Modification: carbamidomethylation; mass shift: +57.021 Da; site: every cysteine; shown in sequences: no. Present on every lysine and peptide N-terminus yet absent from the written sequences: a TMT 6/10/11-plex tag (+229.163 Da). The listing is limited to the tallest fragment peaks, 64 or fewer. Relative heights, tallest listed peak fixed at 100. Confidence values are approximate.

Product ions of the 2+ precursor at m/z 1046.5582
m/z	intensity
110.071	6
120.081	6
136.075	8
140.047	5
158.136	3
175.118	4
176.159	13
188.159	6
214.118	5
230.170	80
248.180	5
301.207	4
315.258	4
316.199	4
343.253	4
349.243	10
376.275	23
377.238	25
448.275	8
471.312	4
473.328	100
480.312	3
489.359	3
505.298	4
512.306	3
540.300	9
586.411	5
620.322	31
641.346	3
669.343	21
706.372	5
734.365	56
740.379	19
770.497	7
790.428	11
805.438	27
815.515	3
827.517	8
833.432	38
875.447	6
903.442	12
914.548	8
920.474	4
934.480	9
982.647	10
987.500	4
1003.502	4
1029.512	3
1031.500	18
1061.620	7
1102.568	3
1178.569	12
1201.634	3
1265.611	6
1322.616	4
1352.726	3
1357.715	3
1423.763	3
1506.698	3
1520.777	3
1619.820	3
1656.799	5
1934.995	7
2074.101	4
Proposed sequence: FYEAYQFSGPSLPK (confident)
Modified residues: only the fixed ones
Calculated mass: 2091.1083 Da
Error: -3.1 ppm
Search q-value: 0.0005
Protein's organism: Nematostella vectensis
Neutral mass: 2091.102 Da
Fragment matches: 120.081 imm(F) | 136.075 imm(Y) | 230.170 intact tag | 349.243 a1 | 376.275 y1 | 377.238 b1 | 473.328 y2 | 512.306 a2 | 540.300 b2 | 586.411 y3 | 641.346 a3 | 669.343 b3 | 740.379 b4 | 770.497 y5 | 827.517 y6 | 875.447 a5 | 903.442 b5 | 914.548 y7 | 1003.502 a6 | 1031.500 b6 | 1061.620 y8 | 1178.569 b7 | 1265.611 b8 | 1322.616 b9 | 1352.726 y10 | 1423.763 y11 | 1506.698 b11

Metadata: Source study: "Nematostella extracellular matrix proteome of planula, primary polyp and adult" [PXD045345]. In terms of species, the sample is from Nematostella vectensis. Experimental condition: material: decellularized mesoglea (extracellular matrix). The proteins had been digested by trypsin. Data acquired on Q Exactive.